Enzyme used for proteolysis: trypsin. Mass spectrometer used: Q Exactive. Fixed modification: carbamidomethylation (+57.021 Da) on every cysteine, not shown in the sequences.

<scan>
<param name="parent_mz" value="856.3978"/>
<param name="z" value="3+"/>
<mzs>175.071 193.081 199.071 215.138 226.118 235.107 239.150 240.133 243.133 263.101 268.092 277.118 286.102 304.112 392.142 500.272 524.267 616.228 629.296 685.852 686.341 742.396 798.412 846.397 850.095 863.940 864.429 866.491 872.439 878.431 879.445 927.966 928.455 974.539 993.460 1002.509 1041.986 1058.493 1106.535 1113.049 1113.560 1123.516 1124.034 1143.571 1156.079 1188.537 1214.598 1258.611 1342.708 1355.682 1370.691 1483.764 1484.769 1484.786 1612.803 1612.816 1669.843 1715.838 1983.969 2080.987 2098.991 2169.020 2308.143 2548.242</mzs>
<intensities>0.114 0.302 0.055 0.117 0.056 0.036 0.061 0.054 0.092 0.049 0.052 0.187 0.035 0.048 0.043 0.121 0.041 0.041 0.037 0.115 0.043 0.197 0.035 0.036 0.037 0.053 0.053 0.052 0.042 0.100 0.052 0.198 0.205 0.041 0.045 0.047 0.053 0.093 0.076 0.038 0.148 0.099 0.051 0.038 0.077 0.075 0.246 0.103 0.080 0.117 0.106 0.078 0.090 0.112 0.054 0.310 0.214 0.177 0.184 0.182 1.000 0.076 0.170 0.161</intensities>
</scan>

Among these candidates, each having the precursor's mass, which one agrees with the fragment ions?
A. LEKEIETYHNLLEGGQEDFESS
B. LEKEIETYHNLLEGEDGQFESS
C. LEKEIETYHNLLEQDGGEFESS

Option A.

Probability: 99%
Labelled peaks: y2 193.081, b2 243.133, b4 500.272, b6 742.396, b9 1143.571, b11 1370.691, b11(2+) 685.852, b12 1483.764, b13 1612.816, b14 1669.843, b15(2+) 863.940, b16(2+) 927.966, b17 1983.969, b18 2098.991, b19(2+) 1123.516, y2-H2O 175.071, y3-H2O 304.112, b13-NH3(2+) 798.412, b18-H2O 2080.987, a2 215.138, a11 1342.708, internal DF-CO 235.107, internal DF 263.101, internal FE 277.118, internal EDF 392.142, b12 iso1 1484.769